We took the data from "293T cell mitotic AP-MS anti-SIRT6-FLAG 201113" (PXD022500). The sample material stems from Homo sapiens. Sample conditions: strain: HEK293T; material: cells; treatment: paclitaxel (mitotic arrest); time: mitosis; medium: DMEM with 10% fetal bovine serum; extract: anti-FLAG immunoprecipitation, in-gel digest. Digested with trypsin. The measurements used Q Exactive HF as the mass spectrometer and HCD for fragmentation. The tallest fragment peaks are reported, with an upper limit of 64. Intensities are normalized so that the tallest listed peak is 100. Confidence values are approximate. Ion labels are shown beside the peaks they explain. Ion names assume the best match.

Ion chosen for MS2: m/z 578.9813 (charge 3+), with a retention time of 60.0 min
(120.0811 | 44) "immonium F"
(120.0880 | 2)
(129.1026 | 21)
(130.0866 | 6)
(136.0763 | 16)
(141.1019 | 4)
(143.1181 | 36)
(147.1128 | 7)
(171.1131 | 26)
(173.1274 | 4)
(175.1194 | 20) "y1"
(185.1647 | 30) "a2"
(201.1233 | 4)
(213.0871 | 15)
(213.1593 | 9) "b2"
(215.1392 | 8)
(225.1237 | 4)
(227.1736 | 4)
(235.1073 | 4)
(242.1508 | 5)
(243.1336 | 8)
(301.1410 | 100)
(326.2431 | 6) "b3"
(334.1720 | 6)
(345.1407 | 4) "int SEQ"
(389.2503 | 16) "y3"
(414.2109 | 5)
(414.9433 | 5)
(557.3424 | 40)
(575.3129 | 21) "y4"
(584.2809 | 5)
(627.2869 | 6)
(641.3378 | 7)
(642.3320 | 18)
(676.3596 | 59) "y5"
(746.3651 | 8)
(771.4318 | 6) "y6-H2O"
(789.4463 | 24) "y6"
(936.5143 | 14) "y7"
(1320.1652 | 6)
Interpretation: VLLESEQFLTE[Carbamidomethyl]LTR [0.90]
Mods: carbamidomethylation on E11 | Molecular formula: C77H127N19O26 | Monoisotopic mass: 1733.9200 Da | Mass error: +1.2 ppm | Matched intensity: 40% | From protein: Signal recognition particle 14 kDa protein (SRP14, P37108) | Residues: 2-15 | Species: Homo sapiens | Precursor neutral mass: 1733.922 Da | Order taken from the database: V1-L2, E4-Q7, L12-T13